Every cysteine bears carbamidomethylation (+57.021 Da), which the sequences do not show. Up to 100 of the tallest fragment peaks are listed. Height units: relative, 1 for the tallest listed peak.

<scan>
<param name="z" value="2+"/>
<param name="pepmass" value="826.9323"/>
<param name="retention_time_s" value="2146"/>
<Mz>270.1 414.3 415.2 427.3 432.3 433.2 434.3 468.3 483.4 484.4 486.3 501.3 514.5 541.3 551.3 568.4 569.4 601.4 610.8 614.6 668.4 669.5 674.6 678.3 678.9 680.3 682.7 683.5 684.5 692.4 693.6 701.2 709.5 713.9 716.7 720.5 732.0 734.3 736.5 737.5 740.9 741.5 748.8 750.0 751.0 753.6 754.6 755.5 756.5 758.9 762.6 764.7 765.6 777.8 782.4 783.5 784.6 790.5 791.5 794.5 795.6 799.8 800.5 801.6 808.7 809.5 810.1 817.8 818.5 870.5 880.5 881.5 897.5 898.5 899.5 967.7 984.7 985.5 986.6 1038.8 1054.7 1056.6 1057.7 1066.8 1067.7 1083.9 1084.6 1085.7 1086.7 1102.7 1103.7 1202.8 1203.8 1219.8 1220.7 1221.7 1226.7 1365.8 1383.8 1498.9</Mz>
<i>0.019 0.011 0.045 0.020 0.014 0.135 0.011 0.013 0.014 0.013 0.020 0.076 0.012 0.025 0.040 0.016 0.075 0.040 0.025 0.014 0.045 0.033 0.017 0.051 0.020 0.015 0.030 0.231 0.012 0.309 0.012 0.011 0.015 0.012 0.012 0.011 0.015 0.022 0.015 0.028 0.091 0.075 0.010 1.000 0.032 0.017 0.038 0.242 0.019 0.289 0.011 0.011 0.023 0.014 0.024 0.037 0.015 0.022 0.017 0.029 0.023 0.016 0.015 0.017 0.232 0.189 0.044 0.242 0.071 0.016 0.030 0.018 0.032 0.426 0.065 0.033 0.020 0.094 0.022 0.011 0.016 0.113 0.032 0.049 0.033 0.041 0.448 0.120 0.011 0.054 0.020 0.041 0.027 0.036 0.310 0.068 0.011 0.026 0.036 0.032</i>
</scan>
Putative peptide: R[Label:13C(6)15N(4)]LFNQNDSVK[Label:13C(6)15N(2)]YDK[Label:13C(6)15N(2)] 99%
Precursor mass error: -1.7 ppm
Explained intensity: 65%
Backbone bonds with an ion: 9 of 12
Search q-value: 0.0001
Protein: 5-methyltetrahydropteroyltriglutamate--homocysteine methyltransferase (metE, A6QE38)
Observed mass: 1651.850 Da
Peak annotations: b12^2 = 750.0, b9 = 1084.6, b7 = 898.5, b10 = 1220.7, b11^2 = 692.4, y6 = 755.5, precursor-H2O^2 = 817.8, b11-H2O^2 = 683.5, y3 = 433.2, b9 M+1 = 1085.7, a9 = 1056.6, b8 = 985.5, y4 = 569.4, b10 M+1 = 1221.7, b7 M+1 = 899.5, y3-H2O = 415.2, y5 = 668.4, b10-H2O = 1202.8, y4-H2O = 551.3, b6 = 783.5, b11 = 1383.8, b12 = 1498.9, b7-H2O = 880.5, y6-H2O = 737.5, b11-H2O = 1365.8, b4 = 541.3, b6-H2O = 765.6, b8 M+1 = 986.6, b3 = 427.3, y6 M+1 = 756.5, b6 M+1 = 784.6, y3 M+1 = 434.3

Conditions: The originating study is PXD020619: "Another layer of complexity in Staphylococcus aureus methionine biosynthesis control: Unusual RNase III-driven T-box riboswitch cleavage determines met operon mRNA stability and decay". This sample is of Staphylococcus aureus subsp. aureus str. Newman origin. Digested with trypsin. The method of fragmentation was CID. Expect fragment mass errors of up to 0.5 m/z.